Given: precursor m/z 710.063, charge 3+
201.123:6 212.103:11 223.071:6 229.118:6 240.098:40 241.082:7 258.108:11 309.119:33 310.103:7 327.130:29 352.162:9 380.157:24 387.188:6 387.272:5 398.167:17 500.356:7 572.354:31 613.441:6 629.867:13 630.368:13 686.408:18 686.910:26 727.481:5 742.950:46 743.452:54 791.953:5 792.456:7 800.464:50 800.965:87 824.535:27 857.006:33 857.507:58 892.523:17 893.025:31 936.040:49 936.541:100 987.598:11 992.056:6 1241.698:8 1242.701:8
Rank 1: EQSALDLIDRYPNLIVLR
ID confidence: 0.99
Modifications: none
Calculated mass: 2127.1688 Da
Protein: Histidinol-phosphate aminotransferase (hisC, Q8KD01)
Taxon: Chlorobaculum tepidum
Measured neutral mass: 2127.167 Da
Stretches of unproven order: E1-Q2, V16-R18
Peak labels: 387.27 [y3], 500.36 [y4], 613.44 [y5], 727.48 [y6], 824.54 [y7], 987.60 [y8], 572.35 [y9++], 629.87 [y10++], 686.41 [y11++], 742.95 [y12++], 800.46 [y13++], 857.01 [y14++], 892.52 [y15++], 936.04 [y16++], 258.11 [b2], 1241.70 [y10-NH3], 791.95 [y13-NH3++], 240.10 [b2-H2O], 241.08 [b2-NH3], 327.13 [b3-H2O], 398.17 [b4-H2O], 201.12 [int LD-CO], 212.10 [int PN], 229.12 [int LD], 387.19 [int SALD], 630.37 [y10++ 13C], 686.91 [y11++ 13C], 743.45 [y12++ 13C], 792.46 [y13-NH3++ 13C], 800.97 [y13++ 13C], 857.51 [y14++ 13C], 893.03 [y15++ 13C], 936.54 [y16++ 13C], 1242.70 [y10-NH3 13C]

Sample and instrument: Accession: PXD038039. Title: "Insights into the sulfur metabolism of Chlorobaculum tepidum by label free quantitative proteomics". The analysed material came from Chlorobaculum tepidum TLS. The sample: material: whole cell lysate; time: 40 hours post incubation. Protease: trypsin. Fragmentation used: HCD.